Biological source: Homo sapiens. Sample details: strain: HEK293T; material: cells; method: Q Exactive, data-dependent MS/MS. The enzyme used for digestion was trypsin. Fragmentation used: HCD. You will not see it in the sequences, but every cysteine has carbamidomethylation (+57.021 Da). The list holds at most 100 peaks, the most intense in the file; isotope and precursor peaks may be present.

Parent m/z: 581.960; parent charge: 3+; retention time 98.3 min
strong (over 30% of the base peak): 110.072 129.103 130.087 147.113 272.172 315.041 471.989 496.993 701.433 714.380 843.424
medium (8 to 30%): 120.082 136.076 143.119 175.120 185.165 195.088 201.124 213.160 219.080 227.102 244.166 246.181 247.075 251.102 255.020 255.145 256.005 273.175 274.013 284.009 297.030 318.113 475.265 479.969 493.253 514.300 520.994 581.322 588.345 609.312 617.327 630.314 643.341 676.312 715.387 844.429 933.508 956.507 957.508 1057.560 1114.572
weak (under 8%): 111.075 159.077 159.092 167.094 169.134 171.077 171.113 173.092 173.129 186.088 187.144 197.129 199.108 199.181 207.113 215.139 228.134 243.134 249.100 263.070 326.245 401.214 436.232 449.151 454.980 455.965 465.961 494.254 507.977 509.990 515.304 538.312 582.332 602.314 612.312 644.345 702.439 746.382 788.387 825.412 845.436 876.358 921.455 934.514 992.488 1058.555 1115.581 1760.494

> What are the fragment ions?
110.07 is imm(H), 111.08 is imm(H) 13C, 143.12 is int. LG-28, 159.08 is int. GT, 167.09 is a2, 171.11 is int. LG, 175.12 is y1, 186.09 is int. GQ, 187.14 is int. TL-28, 195.09 is b2, 197.13 is int. TL-18, 199.11 is int. EP-28, 215.14 is int. TL, 227.10 is int. EP, 243.13 is int. LE, 255.15 is y2-17, 272.17 is y2, 273.18 is y2 13C, 401.21 is y3, 436.23 is b4, 493.25 is b5, 494.25 is b5 13C, 514.30 is y4, 515.30 is y4 13C, 602.31 is a6, 630.31 is b6, 643.34 is y5, 644.35 is y5 13C, 714.38 is y6, 715.39 is y6 13C, 788.39 is b8, 825.41 is y7-18, 843.42 is y7, 844.43 is y7 13C, 845.44 is y7 13C2, 956.51 is y8, 957.51 is y8 13C, 1057.56 is y9, 1058.56 is y9 13C, 1114.57 is y10, 1115.58 is y10 13C

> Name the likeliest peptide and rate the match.
HGQLGHGTLEAELEPR
Certainty: 90%